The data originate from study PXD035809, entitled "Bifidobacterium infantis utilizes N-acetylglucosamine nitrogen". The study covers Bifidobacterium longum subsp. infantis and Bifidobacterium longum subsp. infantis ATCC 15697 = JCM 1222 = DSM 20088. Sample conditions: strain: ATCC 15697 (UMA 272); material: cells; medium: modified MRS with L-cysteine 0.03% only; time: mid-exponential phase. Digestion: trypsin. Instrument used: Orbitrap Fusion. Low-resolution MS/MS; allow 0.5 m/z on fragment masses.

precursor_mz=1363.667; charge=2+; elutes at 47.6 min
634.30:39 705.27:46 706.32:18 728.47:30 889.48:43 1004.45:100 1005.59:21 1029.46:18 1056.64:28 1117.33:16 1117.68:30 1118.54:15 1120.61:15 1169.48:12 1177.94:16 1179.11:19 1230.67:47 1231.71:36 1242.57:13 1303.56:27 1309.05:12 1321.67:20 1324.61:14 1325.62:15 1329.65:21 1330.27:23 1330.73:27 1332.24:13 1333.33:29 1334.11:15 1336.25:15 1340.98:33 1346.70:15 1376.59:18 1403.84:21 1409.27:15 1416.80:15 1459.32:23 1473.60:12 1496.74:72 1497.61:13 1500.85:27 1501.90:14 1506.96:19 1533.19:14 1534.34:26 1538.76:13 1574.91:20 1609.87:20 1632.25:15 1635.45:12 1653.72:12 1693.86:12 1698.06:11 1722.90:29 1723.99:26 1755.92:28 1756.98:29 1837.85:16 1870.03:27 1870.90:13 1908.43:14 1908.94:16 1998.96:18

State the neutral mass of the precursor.
First m/z − 1.00728, then × 2: 2725.319 Da.

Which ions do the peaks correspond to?
634.30 is y6, 705.27 is y7 +A, 889.48 is y9 +AL, 1004.45 is y10 +D, 1117.68 is y11 +L, 1230.67 is y12 +L, 1329.65 is y13 +V, 1500.85 is y15 +GN, 1755.92 is y18 +GPT, 1870.03 is y19 +N, 1998.96 is y20 +E, 1056.64 is y21++ +L, 1120.61 is y22++ +Q, 728.47 is b6, 1496.74 is b14, 1609.87 is b15 +L, 1722.90 is b16 +L, 1837.85 is b17 +D, 1908.94 is b18 +A, 706.32 is y7 isotope, 1005.59 is y10 isotope, 1118.54 is y11 isotope, 1231.71 is y12 isotope, 1497.61 is b14 isotope, 1501.90 is y15 isotope, 1723.99 is b16 isotope, 1756.98 is y18 isotope, 1870.90 is y19 isotope

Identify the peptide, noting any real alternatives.
[-17.0265]-QFIDQLENGPTGNVLLDALAGDESAR, probability 0.99

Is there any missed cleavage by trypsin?
None were missed.

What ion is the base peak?
Peak m/z 1004.45 -> y10: the last 10 residues (DALAGDESAR), charge 1+.